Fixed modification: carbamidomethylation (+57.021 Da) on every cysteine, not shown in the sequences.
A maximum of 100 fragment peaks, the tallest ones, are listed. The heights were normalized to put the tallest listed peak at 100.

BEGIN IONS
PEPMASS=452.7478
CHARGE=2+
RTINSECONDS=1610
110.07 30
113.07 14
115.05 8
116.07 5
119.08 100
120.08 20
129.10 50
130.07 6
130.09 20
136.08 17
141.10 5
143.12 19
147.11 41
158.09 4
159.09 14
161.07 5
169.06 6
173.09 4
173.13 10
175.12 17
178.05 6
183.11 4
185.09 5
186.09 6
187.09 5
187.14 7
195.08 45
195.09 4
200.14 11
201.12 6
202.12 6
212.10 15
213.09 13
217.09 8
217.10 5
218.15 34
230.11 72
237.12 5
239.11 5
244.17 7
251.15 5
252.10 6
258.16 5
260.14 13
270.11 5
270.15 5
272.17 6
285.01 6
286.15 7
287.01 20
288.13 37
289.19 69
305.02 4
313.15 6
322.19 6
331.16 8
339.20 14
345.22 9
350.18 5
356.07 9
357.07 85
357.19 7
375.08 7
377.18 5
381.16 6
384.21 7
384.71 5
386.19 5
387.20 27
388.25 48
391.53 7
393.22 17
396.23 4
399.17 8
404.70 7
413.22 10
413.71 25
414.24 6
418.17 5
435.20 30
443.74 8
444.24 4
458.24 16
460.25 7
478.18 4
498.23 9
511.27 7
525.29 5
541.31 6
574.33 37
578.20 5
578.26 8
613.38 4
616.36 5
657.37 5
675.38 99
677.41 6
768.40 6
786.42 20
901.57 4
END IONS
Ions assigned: y1 +K = 147.11 | y2 +A = 218.15 | y3 +A = 289.19 | y4 +V = 388.25 | y5 +W = 574.33 | y6 +T = 675.38 | b2 +TQ = 230.11 | b3 +T = 331.16 | y1-H2O = 129.10 | y1-NH3 = 130.09 | y2-H2O = 200.14 | y2-NH3 = 201.12 | y6-H2O = 657.37 | y7-NH3 = 786.42 | y7-H2O(2+) = 393.22 | b2-H2O = 212.10 | b2-NH3 = 213.09 | b3-H2O = 313.15 | a2 = 202.12 | p-H2O(2+) = 443.74 | p-NH3(2+) = 444.24 | internal WVA = 357.19 | internal TWV = 387.20 | internal TWVA = 458.24 | immonium W = 159.09
Candidates, best first:
1. TQTWVAAK (99%)
Mods: none | Monoisotopic mass: 903.4814 Da | Mass error: -0.4 ppm | Intensity explained: 44% | Bonds covered: 6 of 7 | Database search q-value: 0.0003 | Neutral mass: 903.481 Da | Stretches of unproven order: T1-Q2

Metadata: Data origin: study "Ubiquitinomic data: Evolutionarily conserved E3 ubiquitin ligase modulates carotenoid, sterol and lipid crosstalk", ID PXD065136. This one is from Phaffia rhodozyma. Sample conditions: strain: CBS 6938; material: cells; time: 12 h culture; extract: K-ε-GG ubiquitin remnant peptide enrichment. Digestion was done with trypsin. Run on Q Exactive HF-X, fragmented with HCD.